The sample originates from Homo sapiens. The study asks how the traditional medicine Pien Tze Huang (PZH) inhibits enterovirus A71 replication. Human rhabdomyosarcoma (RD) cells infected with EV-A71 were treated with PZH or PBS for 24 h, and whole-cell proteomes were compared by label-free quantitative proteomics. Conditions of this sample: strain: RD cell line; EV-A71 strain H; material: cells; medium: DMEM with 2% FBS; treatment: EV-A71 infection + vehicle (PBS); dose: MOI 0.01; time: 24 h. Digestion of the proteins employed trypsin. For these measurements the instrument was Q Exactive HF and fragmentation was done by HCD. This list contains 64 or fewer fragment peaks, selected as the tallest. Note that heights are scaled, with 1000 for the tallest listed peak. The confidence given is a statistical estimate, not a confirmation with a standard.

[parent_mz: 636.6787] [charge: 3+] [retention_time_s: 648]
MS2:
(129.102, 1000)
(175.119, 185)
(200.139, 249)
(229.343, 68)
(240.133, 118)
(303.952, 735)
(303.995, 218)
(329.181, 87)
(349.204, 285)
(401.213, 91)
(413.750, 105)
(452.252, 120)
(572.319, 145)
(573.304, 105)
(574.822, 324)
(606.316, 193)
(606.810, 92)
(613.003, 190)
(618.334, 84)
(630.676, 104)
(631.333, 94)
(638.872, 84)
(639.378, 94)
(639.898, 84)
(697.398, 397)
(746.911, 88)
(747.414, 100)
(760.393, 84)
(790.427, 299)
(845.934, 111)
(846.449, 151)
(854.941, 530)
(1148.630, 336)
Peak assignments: 175.119: y1 | 401.213: y3 | 697.398: y6 | 349.204: y6²⁺ | 1148.630: y10 | 574.822: y10²⁺ | 638.872: y11²⁺ | 746.911: y13²⁺ | 790.427: y14²⁺ | 854.941: y15²⁺ | 200.139: b2 | 329.181: b3 | 760.393: b7 | 606.316: b11²⁺ | 845.934: y15-H2O²⁺ | 630.676: prec-H2O³⁺ | 452.252: internal-EKPP | 639.378: y11²⁺ isotope | 747.414: y13²⁺ isotope
Possible peptides:
1. AKESSEKPPEKPAKPER: 0.99
Modified residues: none
Calculated mass: 1907.0112 Da
Precursor mass error: +1.6 ppm
Cleavages seen: 8 of 16
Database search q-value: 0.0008
Protein: Microtubule-associated protein 1A (MAP1A, P78559)
Protein positions: 363-379
Taxon: Homo sapiens
Order taken from the database: A1-K2, S5-E6, P8-K11, P12-K14, P15-E16